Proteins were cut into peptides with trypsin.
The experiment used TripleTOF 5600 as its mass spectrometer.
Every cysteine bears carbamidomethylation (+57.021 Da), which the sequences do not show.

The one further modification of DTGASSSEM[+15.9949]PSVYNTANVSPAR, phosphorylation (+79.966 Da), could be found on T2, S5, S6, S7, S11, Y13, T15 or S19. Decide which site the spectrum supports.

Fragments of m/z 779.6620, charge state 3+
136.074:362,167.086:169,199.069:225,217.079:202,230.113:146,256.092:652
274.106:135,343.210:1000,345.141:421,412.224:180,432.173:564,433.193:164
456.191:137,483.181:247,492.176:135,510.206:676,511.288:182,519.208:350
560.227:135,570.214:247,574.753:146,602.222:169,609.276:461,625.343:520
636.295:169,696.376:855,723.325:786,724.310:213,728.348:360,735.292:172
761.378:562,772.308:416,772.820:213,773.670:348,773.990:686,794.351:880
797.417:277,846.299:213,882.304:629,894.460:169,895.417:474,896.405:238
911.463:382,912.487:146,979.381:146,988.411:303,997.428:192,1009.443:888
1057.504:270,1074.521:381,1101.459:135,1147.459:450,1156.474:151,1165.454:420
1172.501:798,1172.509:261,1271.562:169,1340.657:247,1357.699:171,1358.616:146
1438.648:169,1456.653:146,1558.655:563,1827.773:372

The position is S19, as in DTGASSSEM[+15.9949]PSVYNTANVS[+79.9663]PAR. Supporting ion data: y4+ at 510.206, y6+ at 723.325 and y7+ at 794.351. Fit: S19, not T15. The modification must be on S19, not on Y13, to fit y6+ at 723.325, y7+ at 794.351 and y9+ at 1009.443. Evidence: y6+ at 723.325, y7+ at 794.351 and y9+ at 1009.443. Fits S19. Does not fit S11.

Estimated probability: 99%
Marked peaks: immonium Y = 136.074, b2-H2O+ = 199.069, b2+ = 217.079, internal-TGA = 230.113, b3-H2O+ = 256.092, b3+ = 274.106, y3+ = 343.210, b4+ = 345.141, y4-H3PO4+ = 412.224, b5+ = 432.173, y4+ = 510.206, b6+ = 519.208, y5+ = 609.276, y6-H3PO4+ = 625.343, y11++ = 636.295, y7-H3PO4+ = 696.376, y6+ = 723.325, y13++ = 728.348, b8+ = 735.292, p-H2O+++ = 773.670, p-NH3+++ = 773.990, y7+ = 794.351, y8-H3PO4+ = 797.417, b9+ = 882.304, y8+ = 895.417, y9-H3PO4+ = 911.463, b10+ = 979.381, y18-NH3++ = 988.411, y9+ = 1009.443, y10-H3PO4+ = 1074.521, b12-H2O+ = 1147.459, b12+ = 1165.454, y10+ = 1172.509, y11+ = 1271.562, y13-H3PO4+ = 1357.699, y12+ = 1358.616, y13-NH3+ = 1438.648, b18+ = 1827.773